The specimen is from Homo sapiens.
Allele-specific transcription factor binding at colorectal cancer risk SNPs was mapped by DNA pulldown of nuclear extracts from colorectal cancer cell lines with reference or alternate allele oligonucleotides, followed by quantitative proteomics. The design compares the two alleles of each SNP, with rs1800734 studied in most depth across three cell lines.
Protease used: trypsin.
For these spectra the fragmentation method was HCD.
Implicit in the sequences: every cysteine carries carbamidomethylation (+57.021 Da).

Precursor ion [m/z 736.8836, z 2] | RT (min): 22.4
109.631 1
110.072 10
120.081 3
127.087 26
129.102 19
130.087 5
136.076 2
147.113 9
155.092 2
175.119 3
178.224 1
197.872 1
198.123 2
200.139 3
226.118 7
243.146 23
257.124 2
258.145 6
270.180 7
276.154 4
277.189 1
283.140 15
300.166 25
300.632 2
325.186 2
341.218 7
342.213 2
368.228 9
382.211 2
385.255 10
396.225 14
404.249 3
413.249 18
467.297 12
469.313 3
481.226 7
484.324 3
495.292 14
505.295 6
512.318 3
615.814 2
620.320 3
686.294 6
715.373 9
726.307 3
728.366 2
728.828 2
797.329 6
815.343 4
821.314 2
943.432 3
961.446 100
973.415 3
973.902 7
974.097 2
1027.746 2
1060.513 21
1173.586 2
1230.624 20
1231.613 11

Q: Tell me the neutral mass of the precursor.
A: 1471.753 Da. Working: subtract the proton mass 1.00728 from the m/z, then multiply by 2.

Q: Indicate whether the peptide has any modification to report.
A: Yes, carbamylation on the N-terminus.

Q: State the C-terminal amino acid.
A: Lysine, i.e. K.

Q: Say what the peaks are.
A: y1 +K at 147.113, y2 +E at 276.154, y3 +K at 404.249, y4 +T at 505.295, y5 +D at 620.320, y8 +PED at 961.446, y8²⁺ at 481.226, y9 +V at 1060.513, y10 +L at 1173.586, y11 +G at 1230.624, y11²⁺ at 615.814, b2 +[Carbamyl]-AK at 243.146, b3 +G at 300.166, b4 +L at 413.249, b5 +V at 512.318, y1-H2O at 129.102, y1-NH3 at 130.087, y2-H2O at 258.145, y8-H2O at 943.432, b2-NH3 at 226.118, b3-NH3 at 283.140, b4-NH3 at 396.225, b5-NH3 at 495.292, a4 at 385.255, a5 at 484.324, parent-NH3²⁺ at 728.366, GLV internal at 270.180, PEDDTK internal at 686.294

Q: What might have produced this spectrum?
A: [Carbamyl]-AKGLVPEDDTKEK
Certainty: confident, 99%

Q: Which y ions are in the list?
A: y1, y2, y3, y4, y5, y8, y9, y10 and y11.

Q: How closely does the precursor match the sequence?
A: We calculate m/z 736.8832, so the error is +0.5 ppm.

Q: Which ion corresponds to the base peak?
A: m/z 961.446 is assigned as y8, that is, the last 8 residues (PEDDTKEK), charge 1+.

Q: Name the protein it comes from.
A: Splicing factor 3A subunit 1 (SF3A1, Q15459), residues 532 to 544.